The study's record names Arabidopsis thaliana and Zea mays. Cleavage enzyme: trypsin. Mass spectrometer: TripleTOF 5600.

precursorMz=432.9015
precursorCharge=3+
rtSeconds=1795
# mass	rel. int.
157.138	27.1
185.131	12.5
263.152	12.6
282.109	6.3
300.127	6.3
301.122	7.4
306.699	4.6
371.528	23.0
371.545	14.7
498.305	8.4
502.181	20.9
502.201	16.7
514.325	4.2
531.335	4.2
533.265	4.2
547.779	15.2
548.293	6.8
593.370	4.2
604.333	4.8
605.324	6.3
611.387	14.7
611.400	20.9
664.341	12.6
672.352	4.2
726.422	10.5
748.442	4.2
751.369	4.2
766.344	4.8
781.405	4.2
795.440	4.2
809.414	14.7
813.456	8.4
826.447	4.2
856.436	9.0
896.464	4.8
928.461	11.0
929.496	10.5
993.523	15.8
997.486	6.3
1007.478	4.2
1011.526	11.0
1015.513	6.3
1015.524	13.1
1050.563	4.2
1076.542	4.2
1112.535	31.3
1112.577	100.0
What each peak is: y4 498.305; y5 611.387; y6 726.422; y7 813.456; y8 928.461; y9 1015.513; y10 1112.577; y10 3+ 371.528; b2 185.131; y5-H2O 593.370; y7-H2O 795.440; y9-H2O 997.486; y10-H2O 2+ 547.779; y10-NH3 2+ 548.293; y11-H2O 2+ 604.333; b8-H2O 781.405; a2 157.138; internal PSD-H2O 282.109; internal PSD 300.127; internal PSDSD 502.181
Ranking:
1. ALPSDSDLKLHT, probability 99%
PTMs: none
Formula: C56H93N15O20
Error: +8.1 ppm
Matched intensity: 54%
Backbone bonds with an ion: 7 of 11
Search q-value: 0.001
Residues the ladder does not order: A1-L2, K9-T12